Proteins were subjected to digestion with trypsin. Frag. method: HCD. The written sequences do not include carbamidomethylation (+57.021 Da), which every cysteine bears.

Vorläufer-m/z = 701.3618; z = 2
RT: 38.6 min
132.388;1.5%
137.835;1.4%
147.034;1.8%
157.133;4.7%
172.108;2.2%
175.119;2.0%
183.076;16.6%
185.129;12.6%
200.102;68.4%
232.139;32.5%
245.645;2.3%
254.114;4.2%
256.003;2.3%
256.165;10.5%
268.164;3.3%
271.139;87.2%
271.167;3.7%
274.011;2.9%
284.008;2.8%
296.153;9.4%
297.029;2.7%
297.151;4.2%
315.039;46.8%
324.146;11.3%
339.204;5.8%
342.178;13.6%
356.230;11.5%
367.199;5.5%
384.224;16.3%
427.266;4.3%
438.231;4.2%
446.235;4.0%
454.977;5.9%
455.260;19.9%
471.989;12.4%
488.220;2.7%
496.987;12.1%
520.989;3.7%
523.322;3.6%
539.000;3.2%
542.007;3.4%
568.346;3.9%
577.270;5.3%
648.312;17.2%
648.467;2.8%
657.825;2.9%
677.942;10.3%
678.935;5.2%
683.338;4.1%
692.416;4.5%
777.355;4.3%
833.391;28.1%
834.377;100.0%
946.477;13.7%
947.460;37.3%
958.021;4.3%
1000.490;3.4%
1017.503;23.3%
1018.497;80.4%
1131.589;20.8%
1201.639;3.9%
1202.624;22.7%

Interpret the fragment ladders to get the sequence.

Since the precursor at m/z 701.3618 has charge 2+, its neutral mass is 1400.709 Da.

y series read C-terminus first; origin at water plus a proton (19.018):
y1 175.119: +156.101 = R
y2 232.139: +57.020 = G
y4 446.235: +214.096 = a gap consistent with D + V
y5 577.270: +131.035 = M
y6 648.312: +71.042 = A
y7 777.355: +129.043 = tentatively E
y8 834.377: +57.022 = G
y9 947.460: +113.083 = L/I
y10 1018.497: +71.037 = A
y11 1131.589: +113.092 = L/I
y12 1202.624: +71.035 = A
Last y -> MH+ (whole peptide): 199.09 = a gap consistent with A + Q

The b series is read from the N-terminus and starts from a proton (1.007):
b2 200.102: +199.095 = a gap consistent with A + Q
b3 271.139: +71.037 = A
b4 384.224: +113.085 = L/I
b5 455.260: +71.036 = A
b6 568.346: +113.086 = L/I

The steps fix (199.095 Da)ALALG(129.043 Da)AM(214.096 Da)GR, where a mass stands for residues that they leave open. Mass does not tell L from I, so L stands for either.

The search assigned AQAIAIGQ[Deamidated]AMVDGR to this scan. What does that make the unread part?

Gap 199.095 -> AQ (199.096)
Gap 129.043 -> Q[Deamidated] (129.043)
Gap 214.096 -> VD (214.095)
The whole peptide comes to 1400.708 Da, against 1400.709 measured.

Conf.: 0.99
Marked peaks: 175.119 [y1+], 232.139 [y2+], 446.235 [y4+], 577.270 [y5+], 648.312 [y6+], 777.355 [y7+], 834.377 [y8+], 947.460 [y9+], 1018.497 [y10+], 1131.589 [y11+], 1202.624 [y12+], 200.102 [b2+], 271.139 [b3+], 384.224 [b4+], 455.260 [b5+], 568.346 [b6+], 1000.490 [y10-H2O+], 183.076 [b2-NH3+], 254.114 [b3-NH3+], 367.199 [b4-NH3+], 438.231 [b5-NH3+], 172.108 [a2+], 356.230 [a4+], 427.266 [a5+], 157.133 [internal AI-CO], 185.129 [internal AI], 256.165 [internal AIA]